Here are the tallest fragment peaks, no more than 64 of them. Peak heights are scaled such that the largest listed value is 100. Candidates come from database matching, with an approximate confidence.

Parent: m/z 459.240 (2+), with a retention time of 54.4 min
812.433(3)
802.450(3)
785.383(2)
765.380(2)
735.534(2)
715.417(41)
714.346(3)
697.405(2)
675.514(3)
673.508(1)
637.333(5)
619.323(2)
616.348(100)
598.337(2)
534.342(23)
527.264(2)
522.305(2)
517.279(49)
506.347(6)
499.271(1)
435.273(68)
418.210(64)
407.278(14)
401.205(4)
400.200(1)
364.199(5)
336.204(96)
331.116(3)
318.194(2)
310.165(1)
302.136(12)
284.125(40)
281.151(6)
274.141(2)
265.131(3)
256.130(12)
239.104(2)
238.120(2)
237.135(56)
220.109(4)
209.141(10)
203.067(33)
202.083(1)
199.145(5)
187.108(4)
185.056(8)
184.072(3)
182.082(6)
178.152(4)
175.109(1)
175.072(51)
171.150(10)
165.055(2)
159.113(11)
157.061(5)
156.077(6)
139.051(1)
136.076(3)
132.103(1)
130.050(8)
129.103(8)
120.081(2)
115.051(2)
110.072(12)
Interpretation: DSVVVHVY
Estimated confidence: 0.99
PTMs: none | Chemical formula: C42H64N10O13 | Calculated mass: 916.4654 Da | Bond coverage: 7 of 7 | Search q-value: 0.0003 | Measured neutral mass: 916.465 Da
What each peak is:
H immonium 110.072
Y immonium 136.076
internal SV-CO 159.113
internal VV-CO 171.150
a2 175.072
y1 182.082
b2-H2O 185.056
internal SV 187.108
internal VV 199.145
b2 203.067
internal VH-CO 209.141
internal VH 237.135
a3 274.141
y2 281.151
b3-H2O 284.125
b3 302.136
b6-H2O 2+ 310.165
internal VVH 336.204
y3-H2O 400.200
b4 401.205
y3 418.210
internal VVVH 435.273
y4-H2O 499.271
y4 517.279
y5 616.348
b6-H2O 619.323
b6 637.333
y6 715.417
y7 802.450

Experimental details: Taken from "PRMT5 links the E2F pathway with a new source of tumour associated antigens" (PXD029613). Organism(s): Homo sapiens. Immunopeptidomics of HLA class I peptides from HCT116 colon cancer cells treated with the PRMT5 inhibitor T1-44 or DMSO vehicle. The aim is to find retained-intron-derived peptides presented on MHC class I after PRMT5 inhibition. Recorded for this sample: strain: HCT116; material: colon cancer cells. Was there a digestion step? No, the peptides were measured without protease treatment. Data were collected on Orbitrap Fusion Lumos.